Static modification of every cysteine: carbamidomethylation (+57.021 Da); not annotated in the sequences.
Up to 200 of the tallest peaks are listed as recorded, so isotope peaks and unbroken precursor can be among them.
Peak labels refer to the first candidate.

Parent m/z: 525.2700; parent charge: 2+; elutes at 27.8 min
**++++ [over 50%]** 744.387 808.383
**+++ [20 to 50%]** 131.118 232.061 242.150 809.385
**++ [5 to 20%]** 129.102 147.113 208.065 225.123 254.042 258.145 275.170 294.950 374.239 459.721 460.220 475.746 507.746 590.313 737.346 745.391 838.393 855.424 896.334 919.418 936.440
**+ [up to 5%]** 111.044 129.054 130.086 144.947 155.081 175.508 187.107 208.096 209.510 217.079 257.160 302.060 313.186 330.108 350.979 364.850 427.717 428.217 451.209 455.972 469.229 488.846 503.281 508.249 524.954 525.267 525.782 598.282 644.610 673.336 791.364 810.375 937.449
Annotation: y1 147.113; y2 275.170; y3 374.239; y4 503.281; y5 590.313; y6 737.346; y7 808.383; y8 936.440; b2 242.150; b3 313.186; y1-H2O 129.102; y1-NH3 130.086; y2-H2O 257.160; y2-NH3 258.145; y7-CH4SO 744.387; y7-NH3 791.364; y8-NH3 919.418; y8-H2O++ 459.721; b2-NH3 225.123; p++ 525.267; y8-H2O++ M+1 460.220; y7-CH4SO M+1 745.391; y7 M+1 809.385; y8 M+1 937.449
Best hit: IQAM[Oxidation]SEVQK
How sure: firm
Other possibilities: none
PTMs: oxidation on M4
Chemical formula: C43H76N12O16S
Precursor mass error: +3.0 ppm
Matched intensity: 69%
Cleavages seen: 8 of 8
Protein: Protein CBFA2T2 (CBFA2T2, O43439)
Protein positions: 450-458
Observed mass: 1048.525 Da
Order not shown by the fragments: none

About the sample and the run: Derived from Homo sapiens. enzyme=trypsin. Fragmentation was carried out by HCD.